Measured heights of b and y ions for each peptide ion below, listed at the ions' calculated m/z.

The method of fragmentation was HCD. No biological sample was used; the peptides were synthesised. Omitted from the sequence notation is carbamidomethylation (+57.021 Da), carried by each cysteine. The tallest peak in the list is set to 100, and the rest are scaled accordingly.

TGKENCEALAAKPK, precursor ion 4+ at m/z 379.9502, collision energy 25
147.113 3 y1
159.076 4 b2
222.152 3 y4^2
244.166 37 y2
257.671 16 y5^2
265.632 7 b5^2
314.213 19 y6^2
329.848 7 y9^3
345.647 6 b6^2
349.732 15 y7^2
372.261 10 y3
410.169 18 b7^2
414.253 8 y8^2
416.214 6 b4
443.298 46 y4
445.687 14 b8^2
453.575 6 y12^3
472.582 55 y13^3
494.268 10 y9^2
514.335 100 y5
530.257 5 b5
615.811 7 y11^2
627.419 29 y6
690.288 3 b6
698.456 8 y7
890.367 4 b8

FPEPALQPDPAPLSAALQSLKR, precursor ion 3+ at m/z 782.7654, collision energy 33
175.119 20 y1
245.128 19 b2
303.214 5 y2
316.198 1 y5^2
372.740 4 y6^2
374.171 26 b3
408.259 6 y7^2
416.298 5 y3
443.777 6 y8^2
487.293 18 y9^2
503.330 19 y4
542.261 13 b5
543.835 7 y10^2
592.362 100 y11^2
627.880 4 y12^2
631.389 27 y5
655.345 22 b6
676.406 34 y13^2
733.920 3 y14^2
744.473 31 y6
782.446 33 y15^2
783.404 83 b7
815.510 36 y7
846.476 2 y16^2
886.547 30 y8
903.018 2 y17^2
973.579 63 y9
987.063 9 y19^2
995.483 48 b9
1051.584 2 y20^2
1086.663 16 y10
1163.573 49 b11
1183.716 66 y11
1254.753 5 y12
1351.806 14 y13
1466.833 2 y14
1563.885 9 y15

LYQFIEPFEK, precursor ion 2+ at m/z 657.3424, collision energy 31
147.113 8 y1
276.155 8 y2
277.155 21 b2
405.213 15 b3
423.224 5 y3
519.269 1 y8^2
520.277 100 y4
552.282 4 b4
649.319 30 y5
762.403 36 y6
909.472 59 y7
1037.530 33 y8
1038.530 13 b8
1200.594 8 y9

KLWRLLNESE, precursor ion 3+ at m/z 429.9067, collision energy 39
148.060 100 y1
235.092 12 y2
242.186 7 b2
292.687 5 b4^2
349.229 4 b5^2
405.771 5 b6^2
428.266 3 b3
462.793 9 b7^2
527.314 3 b8^2
584.367 6 b4
697.451 3 b5
810.535 5 b6
924.578 8 b7

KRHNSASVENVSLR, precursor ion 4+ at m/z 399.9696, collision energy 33
175.119 59 y1
188.121 1 y3^2
237.655 1 y4^2
285.203 2 b2
288.203 41 y2
312.172 5 b5^2
347.691 9 b6^2
375.235 100 y3
391.207 41 b7^2
437.225 1 b12^3
440.741 35 b8^2
474.303 13 y4
505.262 26 b9^2
536.305 5 b4
562.284 21 b10^2
588.346 12 y5
694.374 4 b6
781.406 5 b7
880.475 2 b8
1009.517 2 b9

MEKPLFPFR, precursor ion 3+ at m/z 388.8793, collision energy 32
175.119 30 y1
210.124 17 y3^2
261.090 4 b2
283.658 1 y4^2
322.187 19 y2
388.726 4 y6^2
389.185 1 b3
419.240 100 y3
452.774 1 y7^2
486.238 2 b4
566.309 16 y4
599.322 5 b5
679.393 5 y5
746.391 1 b6
776.445 21 y6

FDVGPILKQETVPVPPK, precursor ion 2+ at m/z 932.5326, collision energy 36
147.113 7 y1
244.166 42 y2
263.103 6 b2
341.218 100 y3
362.171 1 b3
419.193 1 b4
516.245 1 b5
537.340 4 y5
629.329 4 b6
737.456 1 y7
742.413 3 b7
751.951 1 y14^2
866.498 2 y8
994.557 2 y9
998.567 3 b9
1122.652 4 y10
1127.609 1 b10
1228.657 1 b11
1235.736 1 y11
1327.726 4 b12

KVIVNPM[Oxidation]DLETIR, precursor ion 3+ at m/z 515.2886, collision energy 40
175.119 78 y1
228.171 11 b2
277.687 2 b5^2
288.203 16 y2
341.255 19 b3
389.251 46 y3
440.323 22 b4
495.750 35 y8^2
518.293 79 y4
554.366 49 b5
631.377 62 y5
746.404 100 y6
893.440 16 y7
913.481 7 b8

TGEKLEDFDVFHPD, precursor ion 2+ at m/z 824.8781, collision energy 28
231.098 100 y2
288.119 15 b3
368.156 27 y3
416.214 17 b4
529.298 31 b5
614.293 23 y5
658.341 23 b6
681.322 16 y11^2
709.833 82 b12^2
745.844 17 y12^2
773.368 21 b7
991.416 23 y8
1035.463 26 b9
1120.458 38 y9
1233.542 23 y10
1281.600 45 b11
1418.659 35 b12